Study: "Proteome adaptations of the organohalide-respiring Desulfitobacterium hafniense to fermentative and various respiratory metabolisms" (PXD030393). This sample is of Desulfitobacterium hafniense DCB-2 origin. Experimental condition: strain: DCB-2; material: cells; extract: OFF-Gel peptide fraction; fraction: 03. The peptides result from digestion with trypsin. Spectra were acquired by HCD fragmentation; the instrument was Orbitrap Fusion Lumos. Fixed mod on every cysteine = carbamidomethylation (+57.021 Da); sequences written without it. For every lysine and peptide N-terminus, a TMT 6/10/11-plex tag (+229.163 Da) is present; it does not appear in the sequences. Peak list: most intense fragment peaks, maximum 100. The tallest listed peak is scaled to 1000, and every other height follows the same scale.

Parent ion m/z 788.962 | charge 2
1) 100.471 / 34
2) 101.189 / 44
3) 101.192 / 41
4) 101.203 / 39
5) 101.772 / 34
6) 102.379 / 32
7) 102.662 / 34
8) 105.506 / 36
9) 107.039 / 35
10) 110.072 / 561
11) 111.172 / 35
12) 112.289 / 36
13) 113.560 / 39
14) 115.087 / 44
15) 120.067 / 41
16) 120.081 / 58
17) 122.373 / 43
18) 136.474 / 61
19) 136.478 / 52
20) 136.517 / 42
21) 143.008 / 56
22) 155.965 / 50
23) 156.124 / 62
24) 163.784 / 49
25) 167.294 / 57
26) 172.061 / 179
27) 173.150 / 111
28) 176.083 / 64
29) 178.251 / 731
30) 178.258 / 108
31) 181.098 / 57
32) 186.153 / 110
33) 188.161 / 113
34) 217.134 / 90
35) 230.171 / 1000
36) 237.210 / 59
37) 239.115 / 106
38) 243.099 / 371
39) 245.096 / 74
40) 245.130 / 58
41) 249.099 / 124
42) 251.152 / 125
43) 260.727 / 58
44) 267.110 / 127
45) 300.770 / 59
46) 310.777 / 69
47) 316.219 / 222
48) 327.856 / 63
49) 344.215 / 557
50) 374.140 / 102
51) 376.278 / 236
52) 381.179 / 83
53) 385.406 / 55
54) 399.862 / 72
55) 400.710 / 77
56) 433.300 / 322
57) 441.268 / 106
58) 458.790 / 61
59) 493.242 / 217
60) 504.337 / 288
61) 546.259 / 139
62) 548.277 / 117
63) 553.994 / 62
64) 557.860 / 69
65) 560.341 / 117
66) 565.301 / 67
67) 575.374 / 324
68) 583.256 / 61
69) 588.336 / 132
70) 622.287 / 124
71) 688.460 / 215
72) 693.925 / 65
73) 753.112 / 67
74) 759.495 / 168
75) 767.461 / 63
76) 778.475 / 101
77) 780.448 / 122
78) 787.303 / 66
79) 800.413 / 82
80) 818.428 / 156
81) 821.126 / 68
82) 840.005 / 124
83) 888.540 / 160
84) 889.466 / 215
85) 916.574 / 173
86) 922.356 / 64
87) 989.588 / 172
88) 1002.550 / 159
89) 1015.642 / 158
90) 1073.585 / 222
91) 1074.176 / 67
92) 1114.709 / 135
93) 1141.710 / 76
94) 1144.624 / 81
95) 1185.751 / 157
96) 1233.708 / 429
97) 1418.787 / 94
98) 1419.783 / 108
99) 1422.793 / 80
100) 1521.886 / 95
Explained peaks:
- imm(F), 120.081
- cleaved tag, 230.171
- a1, 316.219
- b1, 344.215
- y1, 376.278
- y2, 433.300
- b2, 441.268
- y3, 504.337
- int(PFTEA), 546.259
- a3, 560.341
- y4, 575.374
- b3, 588.336
- y5, 688.460
- y6, 759.495
- parent-NH3++, 780.448
- b5-H2O, 800.413
- b5, 818.428
- y7, 888.540
- b6, 889.466
- y8, 989.588
- b7, 1002.550
- b8, 1073.585
- b9, 1144.624
- y10, 1233.708
Best match: NPFTEALAAGK
Probability correct: 99%
PTMs: only the fixed ones
Molecular formula: C66[13C]8H119N15[15N]2O20
Calculated mass: 1575.9026 Da
Intensity explained: 44%
Taxon: Desulfitobacterium hafniense